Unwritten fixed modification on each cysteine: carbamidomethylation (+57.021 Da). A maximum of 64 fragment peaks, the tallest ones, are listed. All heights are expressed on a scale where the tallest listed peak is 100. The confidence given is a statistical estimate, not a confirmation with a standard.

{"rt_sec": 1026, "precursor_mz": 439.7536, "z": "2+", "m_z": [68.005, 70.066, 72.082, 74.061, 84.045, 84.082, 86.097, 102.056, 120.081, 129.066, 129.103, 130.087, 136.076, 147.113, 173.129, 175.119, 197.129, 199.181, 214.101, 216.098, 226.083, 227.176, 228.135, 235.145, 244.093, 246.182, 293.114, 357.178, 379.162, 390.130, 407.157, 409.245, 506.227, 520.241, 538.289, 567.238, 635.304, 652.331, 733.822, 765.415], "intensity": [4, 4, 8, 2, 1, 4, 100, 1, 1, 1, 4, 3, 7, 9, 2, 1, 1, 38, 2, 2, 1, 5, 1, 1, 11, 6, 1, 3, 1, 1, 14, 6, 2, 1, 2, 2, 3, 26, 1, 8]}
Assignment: unassigned

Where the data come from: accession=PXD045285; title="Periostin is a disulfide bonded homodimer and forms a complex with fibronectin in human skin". Species: Homo sapiens. Proteins were cut into peptides with trypsin. Spectra were recorded on Orbitrap Eclipse using HCD fragmentation.